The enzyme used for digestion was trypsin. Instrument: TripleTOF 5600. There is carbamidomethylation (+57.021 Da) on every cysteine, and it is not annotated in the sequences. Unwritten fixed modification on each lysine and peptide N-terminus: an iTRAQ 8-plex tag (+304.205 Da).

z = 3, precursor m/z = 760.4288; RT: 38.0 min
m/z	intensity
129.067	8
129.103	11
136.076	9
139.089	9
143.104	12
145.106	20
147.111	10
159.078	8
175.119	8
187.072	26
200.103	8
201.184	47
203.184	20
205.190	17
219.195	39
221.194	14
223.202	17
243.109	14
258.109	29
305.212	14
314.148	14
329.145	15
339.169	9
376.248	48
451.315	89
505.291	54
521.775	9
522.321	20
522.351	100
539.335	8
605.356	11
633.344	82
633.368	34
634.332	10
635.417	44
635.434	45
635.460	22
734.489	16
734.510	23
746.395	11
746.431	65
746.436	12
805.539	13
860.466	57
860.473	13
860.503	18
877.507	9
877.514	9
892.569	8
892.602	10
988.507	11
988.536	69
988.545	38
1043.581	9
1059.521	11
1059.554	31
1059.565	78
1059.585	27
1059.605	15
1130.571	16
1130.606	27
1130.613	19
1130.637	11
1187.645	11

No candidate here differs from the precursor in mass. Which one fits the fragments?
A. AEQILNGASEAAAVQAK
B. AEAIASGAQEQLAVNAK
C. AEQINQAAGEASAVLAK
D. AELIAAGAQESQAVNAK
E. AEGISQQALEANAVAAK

Answer: C
Tally of matched b and y ions: 6 for A, 4 for B, 15 for C, 4 for D and 4 for E.

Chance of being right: 99%
What each peak is:
| m/z | ion |
|---|---|
| 187.072 | int. GE |
| 200.103 | int. QA |
| 243.109 | int. NQ |
| 258.109 | int. EQ |
| 305.212 | intact tag |
| 329.145 | int. AAGE |
| 376.248 | b1+ |
| 451.315 | y1+ |
| 505.291 | b2+ |
| 522.351 | y2+ |
| 605.356 | a3+ |
| 633.344 | b3+ |
| 635.434 | y3+ |
| 734.510 | y4+ |
| 746.436 | b4+ |
| 805.539 | y5+ |
| 860.473 | b5+ |
| 892.569 | y6+ |
| 988.536 | b6+ |
| 1059.565 | b7+ |
| 1130.613 | b8+ |
| 1187.645 | b9+ |